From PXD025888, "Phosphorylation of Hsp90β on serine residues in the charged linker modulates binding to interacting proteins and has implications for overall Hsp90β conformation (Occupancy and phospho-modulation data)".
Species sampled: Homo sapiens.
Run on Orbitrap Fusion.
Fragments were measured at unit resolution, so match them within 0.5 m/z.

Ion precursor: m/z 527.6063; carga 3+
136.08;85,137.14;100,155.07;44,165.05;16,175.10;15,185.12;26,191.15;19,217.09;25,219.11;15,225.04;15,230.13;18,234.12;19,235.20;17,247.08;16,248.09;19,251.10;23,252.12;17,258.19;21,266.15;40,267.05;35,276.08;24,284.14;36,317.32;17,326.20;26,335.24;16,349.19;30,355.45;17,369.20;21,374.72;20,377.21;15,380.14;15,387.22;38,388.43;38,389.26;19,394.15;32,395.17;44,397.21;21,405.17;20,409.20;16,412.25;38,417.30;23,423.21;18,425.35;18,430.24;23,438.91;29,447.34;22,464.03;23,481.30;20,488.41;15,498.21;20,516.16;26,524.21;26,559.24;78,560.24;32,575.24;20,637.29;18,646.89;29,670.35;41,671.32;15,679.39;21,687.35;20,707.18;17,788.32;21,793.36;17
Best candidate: K[Label:13C(6)15N(2)]LHEYNTQFQEK[Label:13C(6)15N(2)], probability 99%
Chemical formula: C58[13C]12H105N15[15N]4O22
Monoisotopic mass: 1579.7966 Da
Mass error: +0.3 ppm
Explained intensity: 38%
Bond coverage: 8 of 11
Organism: Homo sapiens
Identified fragments:
mz,ion
137.14,y1-H2O
136.08,Imm-Y
559.24,y4
395.17,y6 2+ or y3-NH3
155.07,y1
387.22,b3
412.25,y3
284.14,y2
560.24,y4 isotope
369.20,b3-H2O
679.39,b5
788.32,y6
397.21,b6 2+
687.35,y5
498.21,b4-H2O
793.36,b6